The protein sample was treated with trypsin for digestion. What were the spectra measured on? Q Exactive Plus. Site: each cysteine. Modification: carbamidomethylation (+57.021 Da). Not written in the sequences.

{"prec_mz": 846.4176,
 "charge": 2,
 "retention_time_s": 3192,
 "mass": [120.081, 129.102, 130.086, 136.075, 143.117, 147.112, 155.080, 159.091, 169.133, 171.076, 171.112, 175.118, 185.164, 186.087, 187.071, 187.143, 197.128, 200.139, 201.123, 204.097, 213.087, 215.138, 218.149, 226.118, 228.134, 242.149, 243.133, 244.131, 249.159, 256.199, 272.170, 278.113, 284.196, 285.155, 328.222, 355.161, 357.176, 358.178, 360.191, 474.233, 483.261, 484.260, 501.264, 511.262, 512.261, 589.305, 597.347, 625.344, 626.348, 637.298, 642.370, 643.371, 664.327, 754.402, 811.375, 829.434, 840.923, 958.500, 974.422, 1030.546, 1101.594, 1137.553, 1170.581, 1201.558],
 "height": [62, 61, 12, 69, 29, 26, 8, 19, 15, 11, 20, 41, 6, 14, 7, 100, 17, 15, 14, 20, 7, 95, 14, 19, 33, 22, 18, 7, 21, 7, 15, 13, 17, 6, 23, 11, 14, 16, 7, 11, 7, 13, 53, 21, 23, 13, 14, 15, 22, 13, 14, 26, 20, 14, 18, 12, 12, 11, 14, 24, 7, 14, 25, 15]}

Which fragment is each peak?
147.112 -> y1 +K | 218.149 -> y2 +A | 501.264 -> y5 +PAD | 664.327 -> y6 +Y | 974.422 -> y8 +YM(ox) | 1201.558 -> y11 +GGI | 215.138 -> b2 +TI | 328.222 -> b3 +L | 129.102 -> y1-18 | 130.086 -> y1-17 | 200.139 -> y2-18 | 201.123 -> y2-17 | 1137.553 -> y11-64 | 197.128 -> b2-18 | 187.143 -> a2 | 228.134 -> internal-GGI | 278.113 -> internal-YGG | 355.161 -> internal-PADA | 136.075 -> Y immonium

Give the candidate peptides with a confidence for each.
TILYGGIYM(ox)YPADAK - 99%

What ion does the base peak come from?
The peak at m/z 187.143 belongs to a2, i.e. the first 2 residues (TI), charge 1+, minus CO.

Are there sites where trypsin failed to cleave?
No, none.

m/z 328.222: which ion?
At m/z 328.222: b3, corresponding to the first 3 residues (TIL), charge 1+.

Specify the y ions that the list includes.
y1, y2, y5, y6, y8 and y11.